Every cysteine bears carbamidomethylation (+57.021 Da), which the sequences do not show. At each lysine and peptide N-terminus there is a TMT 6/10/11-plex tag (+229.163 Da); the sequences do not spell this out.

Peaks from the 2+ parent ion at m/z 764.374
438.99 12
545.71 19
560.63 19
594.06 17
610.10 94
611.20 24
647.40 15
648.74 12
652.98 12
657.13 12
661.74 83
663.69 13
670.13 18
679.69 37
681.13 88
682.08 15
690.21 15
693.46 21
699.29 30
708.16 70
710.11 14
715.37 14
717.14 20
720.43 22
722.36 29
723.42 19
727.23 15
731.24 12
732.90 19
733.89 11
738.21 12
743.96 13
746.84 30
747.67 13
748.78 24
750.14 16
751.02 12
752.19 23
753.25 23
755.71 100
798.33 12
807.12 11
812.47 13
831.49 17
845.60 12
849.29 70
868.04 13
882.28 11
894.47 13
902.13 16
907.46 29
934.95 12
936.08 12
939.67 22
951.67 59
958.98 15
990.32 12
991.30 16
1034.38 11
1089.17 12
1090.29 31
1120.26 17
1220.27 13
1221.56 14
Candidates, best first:
- ITESIGCVMTGM (tentative)
Neutral mass: 1526.733 Da
Ions assigned:
755.71 → precursor-H2O(2+)
812.47 → b6-H2O
438.99 → y4
990.32 → b7

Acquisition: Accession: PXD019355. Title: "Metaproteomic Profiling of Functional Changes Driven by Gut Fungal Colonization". The biological material was derived from Mus musculus. Conditions of this sample: material: jejunal tissue. Digest: trypsin. MS2 spectra: CID, acquired on Orbitrap Fusion Lumos. Low-resolution MS/MS; allow 0.5 m/z on fragment masses.